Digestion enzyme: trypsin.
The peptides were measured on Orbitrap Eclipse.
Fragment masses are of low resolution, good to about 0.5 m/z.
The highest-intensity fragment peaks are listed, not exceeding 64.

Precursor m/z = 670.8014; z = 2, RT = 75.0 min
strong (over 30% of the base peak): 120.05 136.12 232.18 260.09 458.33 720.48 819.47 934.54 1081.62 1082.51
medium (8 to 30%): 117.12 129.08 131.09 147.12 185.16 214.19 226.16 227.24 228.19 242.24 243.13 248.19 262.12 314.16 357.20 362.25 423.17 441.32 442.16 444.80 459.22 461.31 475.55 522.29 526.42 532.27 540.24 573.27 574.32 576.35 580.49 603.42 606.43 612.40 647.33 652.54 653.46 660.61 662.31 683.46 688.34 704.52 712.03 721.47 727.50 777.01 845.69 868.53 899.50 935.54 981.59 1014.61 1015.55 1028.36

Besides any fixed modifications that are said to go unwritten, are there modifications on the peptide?
Yes, as follows: carbamidomethylation on C2.

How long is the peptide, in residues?
11 residues.

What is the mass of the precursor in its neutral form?
Mass (neutral) 1339.588 Da, computed as (m/z − 1.00728) × 2.

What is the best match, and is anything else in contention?
VC[Carbamidomethyl]FDVFDPEGR
Confidence: confident

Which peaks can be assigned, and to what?
458.33 [y4], 1081.62 [y9], 260.09 [b2], 720.48 [y6], 934.54 [y8], 1082.51 [y9 iso1], 120.05 [immonium F], 232.18 [y2 or a2], 819.47 [y7], 721.47 [y6 iso1], 522.29 [b4], 935.54 [y8 iso1], 573.27 [y5], 459.22 [y4 iso1], 603.42 [b5-H2O], 214.19 [y2-H2O], 242.24 [b2-H2O], 441.32 [y4-NH3]

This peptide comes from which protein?
Calmodulin (TGME49_226040, A0A125YWI5), residues 106 to 116.

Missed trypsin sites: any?
There are none.

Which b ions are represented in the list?
b2 and b4.

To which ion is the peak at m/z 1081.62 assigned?
m/z 1081.62 represents y9, namely the last 9 residues (FDVFDPEGR), charge 1+.